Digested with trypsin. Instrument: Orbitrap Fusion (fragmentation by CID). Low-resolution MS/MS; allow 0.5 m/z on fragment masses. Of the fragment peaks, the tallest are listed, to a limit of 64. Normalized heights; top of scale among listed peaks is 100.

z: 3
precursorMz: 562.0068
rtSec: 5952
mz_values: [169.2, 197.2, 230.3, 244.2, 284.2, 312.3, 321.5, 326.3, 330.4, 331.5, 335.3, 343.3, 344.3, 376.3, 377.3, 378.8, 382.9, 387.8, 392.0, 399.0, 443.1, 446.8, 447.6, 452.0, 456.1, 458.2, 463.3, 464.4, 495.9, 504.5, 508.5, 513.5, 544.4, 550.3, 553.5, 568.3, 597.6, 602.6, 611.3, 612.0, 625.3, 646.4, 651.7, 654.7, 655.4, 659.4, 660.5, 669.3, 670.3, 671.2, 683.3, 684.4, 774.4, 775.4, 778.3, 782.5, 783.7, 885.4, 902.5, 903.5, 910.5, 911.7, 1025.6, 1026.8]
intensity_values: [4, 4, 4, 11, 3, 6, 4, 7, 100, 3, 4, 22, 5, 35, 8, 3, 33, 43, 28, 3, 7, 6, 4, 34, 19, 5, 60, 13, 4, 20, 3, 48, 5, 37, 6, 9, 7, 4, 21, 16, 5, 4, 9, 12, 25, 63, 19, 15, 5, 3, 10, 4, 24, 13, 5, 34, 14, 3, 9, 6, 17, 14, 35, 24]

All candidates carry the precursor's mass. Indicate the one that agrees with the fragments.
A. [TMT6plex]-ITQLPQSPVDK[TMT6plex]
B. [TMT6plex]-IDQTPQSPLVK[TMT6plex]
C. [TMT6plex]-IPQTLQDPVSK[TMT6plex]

Answer: C ([TMT6plex]-IPQTLQDPVSK[TMT6plex]). The number of matched b and y ions is 10 for A, 5 for B and 16 for C.

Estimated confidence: 99%
Peak assignments:
  330.4 y4++
  343.3 b1
  376.3 y1
  377.3 y1 iso1
  378.8 y5-H2O++
  382.9 b5-H2O++
  387.8 y5++
  392.0 b5++
  446.8 b6-H2O++
  452.0 y6++
  456.1 b6++
  463.3 y2
  464.4 y2 iso1
  504.5 b7-H2O++
  508.5 y7++
  513.5 b7++
  544.4 y3-H2O
  568.3 b3
  611.3 b9++
  659.4 y4
  660.5 y4 iso1
  669.3 b4
  670.3 b4 iso1
  774.4 y5
  775.4 y5 iso1
  782.5 b5
  783.7 b5 iso1
  902.5 y6
  903.5 y6 iso1
  910.5 b6
  1025.6 b7